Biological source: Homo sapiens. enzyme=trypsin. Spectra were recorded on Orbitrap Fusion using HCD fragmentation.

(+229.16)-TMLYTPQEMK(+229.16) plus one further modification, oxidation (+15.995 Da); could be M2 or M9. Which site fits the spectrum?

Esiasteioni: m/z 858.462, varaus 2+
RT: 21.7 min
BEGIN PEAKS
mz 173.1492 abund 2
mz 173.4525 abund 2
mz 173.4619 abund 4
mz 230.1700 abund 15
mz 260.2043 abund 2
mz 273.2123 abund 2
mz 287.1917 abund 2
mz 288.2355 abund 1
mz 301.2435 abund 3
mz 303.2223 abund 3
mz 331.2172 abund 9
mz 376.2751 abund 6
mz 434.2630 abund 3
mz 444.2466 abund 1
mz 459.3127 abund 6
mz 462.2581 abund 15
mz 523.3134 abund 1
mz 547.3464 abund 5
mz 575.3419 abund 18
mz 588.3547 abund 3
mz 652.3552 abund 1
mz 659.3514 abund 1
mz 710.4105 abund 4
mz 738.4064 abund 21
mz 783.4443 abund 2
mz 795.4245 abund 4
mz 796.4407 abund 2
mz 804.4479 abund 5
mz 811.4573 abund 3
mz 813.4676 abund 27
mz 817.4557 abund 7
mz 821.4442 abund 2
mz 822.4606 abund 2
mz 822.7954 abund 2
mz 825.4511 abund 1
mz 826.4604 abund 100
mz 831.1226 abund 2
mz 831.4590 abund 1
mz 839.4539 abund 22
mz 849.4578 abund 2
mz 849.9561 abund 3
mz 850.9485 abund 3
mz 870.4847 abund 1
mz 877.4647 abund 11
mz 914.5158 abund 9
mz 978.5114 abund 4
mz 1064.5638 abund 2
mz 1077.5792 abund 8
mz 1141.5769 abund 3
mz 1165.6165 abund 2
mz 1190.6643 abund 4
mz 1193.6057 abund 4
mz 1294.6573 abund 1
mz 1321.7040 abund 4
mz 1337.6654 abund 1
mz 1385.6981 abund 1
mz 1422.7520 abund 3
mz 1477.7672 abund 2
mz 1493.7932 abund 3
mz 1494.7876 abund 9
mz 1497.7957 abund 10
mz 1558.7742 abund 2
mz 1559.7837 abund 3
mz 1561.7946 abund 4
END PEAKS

The residue carrying it is M9: (+229.16)-TMLYTPQEM(+15.99)K(+229.16). The ion evidence from b3 at 575.3419, b4 at 738.4064 and b5 at 839.4539 matches a modified M9 and not a modification on M2.

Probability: 99%
Ions assigned: 376.2751 -> y1, 523.3134 -> y2, 652.3552 -> y3, 877.4647 -> y5, 978.5114 -> y6, 1141.5769 -> y7, 1385.6981 -> y9, 331.2172 -> b1, 462.2581 -> b2, 575.3419 -> b3, 738.4064 -> b4, 839.4539 -> b5, 1064.5638 -> b7, 1193.6057 -> b8, 459.3127 -> y2-CH4SO, 588.3547 -> y3-CH4SO, 813.4676 -> y5-CH4SO, 914.5158 -> y6-CH4SO, 1077.5792 -> y7-CH4SO, 1190.6643 -> y8-CH4SO, 1321.7040 -> y9-CH4SO, 444.2466 -> b2-H2O, 821.4442 -> b5-H2O, 303.2223 -> a1, 434.2630 -> a2, 547.3464 -> a3, 710.4105 -> a4, 811.4573 -> a5, 1165.6165 -> a8, 826.4604 -> precursor-CH4SO²⁺, 849.4578 -> precursor-H2O²⁺, 230.1700 -> tag ion, 849.9561 -> precursor-H2O²⁺ M+1